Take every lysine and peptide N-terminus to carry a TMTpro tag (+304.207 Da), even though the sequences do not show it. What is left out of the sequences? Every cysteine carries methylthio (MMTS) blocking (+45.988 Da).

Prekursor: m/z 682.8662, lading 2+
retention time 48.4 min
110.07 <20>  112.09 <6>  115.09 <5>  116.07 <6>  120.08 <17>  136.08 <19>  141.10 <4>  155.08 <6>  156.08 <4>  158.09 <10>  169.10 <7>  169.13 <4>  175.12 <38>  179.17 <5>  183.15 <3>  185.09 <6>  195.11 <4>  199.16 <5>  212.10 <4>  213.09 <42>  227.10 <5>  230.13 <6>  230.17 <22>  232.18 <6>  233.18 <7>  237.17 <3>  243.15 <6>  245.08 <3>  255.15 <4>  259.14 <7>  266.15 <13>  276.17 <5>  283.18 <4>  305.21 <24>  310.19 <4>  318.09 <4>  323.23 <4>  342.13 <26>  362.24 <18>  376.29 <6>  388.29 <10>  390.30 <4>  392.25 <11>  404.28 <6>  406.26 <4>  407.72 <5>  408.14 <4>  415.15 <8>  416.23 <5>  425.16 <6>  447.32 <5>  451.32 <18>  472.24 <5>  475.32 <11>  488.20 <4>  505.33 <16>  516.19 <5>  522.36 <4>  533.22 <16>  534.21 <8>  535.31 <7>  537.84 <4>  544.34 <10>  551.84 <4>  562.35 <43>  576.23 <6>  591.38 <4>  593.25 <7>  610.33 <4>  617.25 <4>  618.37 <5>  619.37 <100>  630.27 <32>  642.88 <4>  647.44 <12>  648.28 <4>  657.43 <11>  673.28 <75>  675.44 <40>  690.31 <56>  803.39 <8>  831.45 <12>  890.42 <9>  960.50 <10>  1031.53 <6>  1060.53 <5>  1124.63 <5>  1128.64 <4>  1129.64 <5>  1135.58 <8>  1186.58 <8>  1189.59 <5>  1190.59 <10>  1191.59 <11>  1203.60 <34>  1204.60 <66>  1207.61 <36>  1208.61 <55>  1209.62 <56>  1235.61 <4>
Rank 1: GLSLPPACTR, 0.99
Modified residues: only the fixed ones
Molecular formula: C52[13C]7H102N14[15N]2O16S2
Precursor error: -7.2 ppm
Share of listed intensity explained: 33%
Bond coverage: 8 of 9
Order not fixed by the main ion series: P6-A7
Annotation:
ion	m/z
imm(R-17)	112.09
y1-17	158.09
y1	175.12
y2-17	259.14
int PPA	266.15
y2	276.17
tag ion	305.21
int PAC	318.09
b1	362.24
y3-17	408.14
int PPAC	415.15
y3	425.16
a2	447.32
b2	475.32
int PPACT	516.19
b3-18	544.34
b3	562.35
y5-17	576.23
y5	593.25
a4	647.44
b4-18	657.43
y6-17	673.28
b4	675.44
y6	690.31
y7	803.39
y8	890.42

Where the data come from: The sample was sourced from Homo sapiens. LNCaP nuclear lysates treated with RNA ligands; SPROX, TPP or triple helix pulldown; iFASP digestion, TMT 16-plex labelling, offline C18 cleanup; LC-MS/MS on Orbitrap Exploris 480. Sample details: strain: LNCaP; material: nuclear lysate. The sample was digested using trypsin. MS/MS on Orbitrap Exploris 480, fragmentation by HCD.